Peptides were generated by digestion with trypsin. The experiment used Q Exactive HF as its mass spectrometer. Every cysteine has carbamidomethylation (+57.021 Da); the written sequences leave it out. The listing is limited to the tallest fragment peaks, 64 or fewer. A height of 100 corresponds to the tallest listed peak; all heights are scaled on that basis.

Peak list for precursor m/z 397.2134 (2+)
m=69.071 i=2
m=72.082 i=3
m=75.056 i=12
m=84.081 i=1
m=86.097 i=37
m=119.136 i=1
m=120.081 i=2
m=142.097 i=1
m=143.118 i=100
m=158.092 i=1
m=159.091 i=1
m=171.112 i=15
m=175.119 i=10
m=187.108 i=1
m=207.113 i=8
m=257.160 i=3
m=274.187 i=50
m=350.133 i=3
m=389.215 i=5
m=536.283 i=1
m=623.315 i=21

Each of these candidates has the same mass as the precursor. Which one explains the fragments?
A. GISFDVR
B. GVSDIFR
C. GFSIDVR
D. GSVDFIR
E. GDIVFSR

Answer: A, GISFDVR.

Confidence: 99%
What each peak is:
m/z 143.118: a2
m/z 274.187: y2
m/z 86.097: Imm-L/I
m/z 623.315: y5
m/z 171.112: b2
m/z 175.119: y1
m/z 389.215: y3
m/z 257.160: y2-NH3
m/z 72.082: Imm-V
m/z 350.133: int. SFD
m/z 120.081: Imm-F
m/z 158.092: y1-NH3
m/z 536.283: y4